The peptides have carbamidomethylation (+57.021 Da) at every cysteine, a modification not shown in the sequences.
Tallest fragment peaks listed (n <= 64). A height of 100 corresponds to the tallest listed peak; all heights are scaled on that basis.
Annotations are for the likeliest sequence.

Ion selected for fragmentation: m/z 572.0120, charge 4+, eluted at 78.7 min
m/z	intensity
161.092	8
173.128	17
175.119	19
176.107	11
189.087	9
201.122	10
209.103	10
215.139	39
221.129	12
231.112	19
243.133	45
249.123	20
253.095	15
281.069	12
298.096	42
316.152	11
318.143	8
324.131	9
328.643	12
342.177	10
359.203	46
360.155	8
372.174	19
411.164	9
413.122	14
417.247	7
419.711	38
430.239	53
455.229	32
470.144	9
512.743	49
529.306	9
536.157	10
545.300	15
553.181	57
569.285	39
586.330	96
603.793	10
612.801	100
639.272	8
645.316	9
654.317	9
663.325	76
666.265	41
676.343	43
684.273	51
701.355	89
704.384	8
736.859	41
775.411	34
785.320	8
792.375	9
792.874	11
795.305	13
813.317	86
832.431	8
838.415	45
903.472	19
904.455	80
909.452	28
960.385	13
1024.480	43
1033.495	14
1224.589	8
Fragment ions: y1+ +R at 175.119 | y3+ +PS at 359.203 | y4+ +A at 430.239 | y5+ +V at 529.306 | y6+ +G at 586.330 | y7+ +N(deam) at 701.355 | y8+ +H at 838.415 | y8++ at 419.711 | y9+ +A at 909.452 | y9++ at 455.229 | y10+ +D at 1024.480 | y10++ at 512.743 | y11++ +I at 569.285 | y12+ +S at 1224.589 | y12++ at 612.801 | y13++ +T at 663.325 | y14++ +F at 736.859 | b2+ +CH at 298.096 | b3+ +D at 413.122 | b4+ +G at 470.144 | b6+ +TI at 684.273 | b7+ +E at 813.317 | b8+ +F at 960.385 | y3-NH3+ at 342.177 | y12-H2O++ at 603.793 | y13-H2O++ at 654.317 | y15-H2O++ at 792.375 | b5-H2O+ at 553.181 | b6-H2O+ at 666.265 | b7-H2O+ at 795.305 | a7+ at 785.320 | internal TS-CO at 161.092 | internal SI-CO at 173.128 | internal TS at 189.087 | internal SI at 201.122 | internal AH at 209.103 | internal TI at 215.139 | internal FT-CO at 221.129 | internal FT-H2O at 231.112 | internal IE at 243.133 | internal FT at 249.123 | internal HD at 253.095 | internal SID at 316.152 | internal DAH at 324.131 | internal HDGT at 411.164 | y15-H2O++ M+1 at 792.874
Peptide call: CHDGTIEFTSIDAHN(deam)GVAPSR (prob. 99%)
Elemental formula: C95H145N29O35S
Precursor error: +0.5 ppm
From protein: Serine/threonine-protein kinase VRK1 (VRK1, Q99986)
Species: Homo sapiens
Residues the ladder does not order: C1-H2, T5-I6, P19-S20

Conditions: Biological source: Homo sapiens. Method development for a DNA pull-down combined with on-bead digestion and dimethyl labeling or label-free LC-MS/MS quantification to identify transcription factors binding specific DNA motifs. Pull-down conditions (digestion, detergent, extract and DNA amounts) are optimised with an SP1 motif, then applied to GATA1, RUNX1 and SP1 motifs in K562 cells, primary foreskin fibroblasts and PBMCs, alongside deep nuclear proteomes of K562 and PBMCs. The sample: strain: K562; treatment: none (nuclear proteome); extract: nuclear extract, FASP digest; method: label-free, SAX fractionation; fraction: SAX pH 6. Proteolysis was carried out with trypsin. Ion dissociation was performed by HCD.